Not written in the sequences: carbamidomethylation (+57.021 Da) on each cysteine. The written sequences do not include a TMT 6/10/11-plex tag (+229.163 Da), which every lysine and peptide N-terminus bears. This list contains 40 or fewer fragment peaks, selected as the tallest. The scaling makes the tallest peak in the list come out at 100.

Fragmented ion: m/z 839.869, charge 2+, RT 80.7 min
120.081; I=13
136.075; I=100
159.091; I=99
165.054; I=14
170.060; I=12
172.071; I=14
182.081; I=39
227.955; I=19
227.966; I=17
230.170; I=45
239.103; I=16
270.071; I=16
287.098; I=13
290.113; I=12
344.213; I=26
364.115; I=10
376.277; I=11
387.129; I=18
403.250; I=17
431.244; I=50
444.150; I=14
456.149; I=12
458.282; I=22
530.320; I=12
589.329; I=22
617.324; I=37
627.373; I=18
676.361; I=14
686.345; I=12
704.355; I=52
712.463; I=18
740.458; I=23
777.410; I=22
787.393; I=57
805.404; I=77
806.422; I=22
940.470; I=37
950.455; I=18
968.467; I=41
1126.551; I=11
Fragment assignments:
182.081	y1
239.103	y2
344.213	b1
431.244	b2
617.324	b3
704.355	b4
805.404	b5
968.467	b6
686.345	b4-H2O
787.393	b5-H2O
950.455	b6-H2O
403.250	a2
589.329	a3
676.361	a4
777.410	a5
940.470	a6
172.071	internal GN
287.098	internal GND
136.075	imm(Y)
159.091	imm(W)
230.170	tag ion
Sequences that fit:
* NSWSTYWGNDGY (0.99)
Calculated monoisotopic mass: 1677.7262 Da
Intensity explained: 73%
Bond coverage: 8 of 11
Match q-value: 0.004
From protein: 26-29kD-proteinase (CtsK1, Q9V3U6)
Location: 517-528
Species: Drosophila melanogaster
Cleavage: one end was not made by the enzyme
Order not shown by the fragments: W7-D10

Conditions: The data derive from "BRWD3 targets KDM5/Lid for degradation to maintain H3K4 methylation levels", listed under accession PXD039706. The sample derives from Drosophila melanogaster. Recorded for this sample: material: embryos; time: 18-24 h after egg laying; extract: anti-HA immunoprecipitation; mixed conditions: BRWD3-HA IP and Oregon-R control IP, 3 replicates each. Proteins were digested with trypsin. For these measurements the instrument was Orbitrap Fusion and fragmentation was done by HCD.